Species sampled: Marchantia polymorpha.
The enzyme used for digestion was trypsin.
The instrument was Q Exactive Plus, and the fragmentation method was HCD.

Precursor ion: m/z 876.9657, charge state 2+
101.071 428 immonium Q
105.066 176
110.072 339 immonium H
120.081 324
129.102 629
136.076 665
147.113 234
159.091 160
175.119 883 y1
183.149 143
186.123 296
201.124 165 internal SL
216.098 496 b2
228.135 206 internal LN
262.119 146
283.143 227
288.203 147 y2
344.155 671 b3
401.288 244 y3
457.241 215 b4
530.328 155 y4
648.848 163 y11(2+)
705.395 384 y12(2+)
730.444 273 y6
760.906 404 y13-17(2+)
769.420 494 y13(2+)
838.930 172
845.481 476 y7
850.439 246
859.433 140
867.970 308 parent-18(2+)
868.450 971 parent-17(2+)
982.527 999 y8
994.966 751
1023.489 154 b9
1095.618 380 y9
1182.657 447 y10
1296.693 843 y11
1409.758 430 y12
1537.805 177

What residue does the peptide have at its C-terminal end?
R, arginine.

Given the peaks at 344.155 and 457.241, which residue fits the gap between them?
Here the gap is 113.086, a match for leucine or isoleucine (L/I) with its residue mass of 113.084.

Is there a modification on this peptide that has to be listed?
No, there is none to report.

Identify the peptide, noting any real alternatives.
  SQQLNSLHDTVELLR | 0.99

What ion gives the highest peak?
Peak m/z 982.527 -> y8: the last 8 residues (HDTVELLR), charge 1+.

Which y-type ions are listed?
y1, y2, y3, y4, y6, y7, y8, y9, y10, y11, y12 and y13.

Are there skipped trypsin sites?
Zero missed sites.